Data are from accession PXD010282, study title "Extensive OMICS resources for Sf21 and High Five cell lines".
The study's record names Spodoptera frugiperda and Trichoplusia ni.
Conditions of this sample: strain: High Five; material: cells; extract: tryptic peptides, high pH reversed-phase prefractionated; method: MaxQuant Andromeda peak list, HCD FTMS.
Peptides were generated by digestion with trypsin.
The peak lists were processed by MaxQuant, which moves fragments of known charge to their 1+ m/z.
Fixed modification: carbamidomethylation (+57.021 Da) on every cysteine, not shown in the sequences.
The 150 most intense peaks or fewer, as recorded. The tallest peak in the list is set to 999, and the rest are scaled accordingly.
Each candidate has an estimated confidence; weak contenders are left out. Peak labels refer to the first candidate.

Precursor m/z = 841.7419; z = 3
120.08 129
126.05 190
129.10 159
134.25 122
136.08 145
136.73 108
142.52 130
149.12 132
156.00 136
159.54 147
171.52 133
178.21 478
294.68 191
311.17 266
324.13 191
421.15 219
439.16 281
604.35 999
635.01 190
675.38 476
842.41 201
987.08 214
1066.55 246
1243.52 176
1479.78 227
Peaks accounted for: y5 604.35, y6 675.38, b3 324.13, b4 439.16, y1-H2O 129.10, b4-H2O 421.15, int. PVN 311.17, imm(F) 120.08
Top candidate: EGHDPQNTKQELEDNIAPVNFK (confidence 60%)
Precursor neutral mass: 2522.204 Da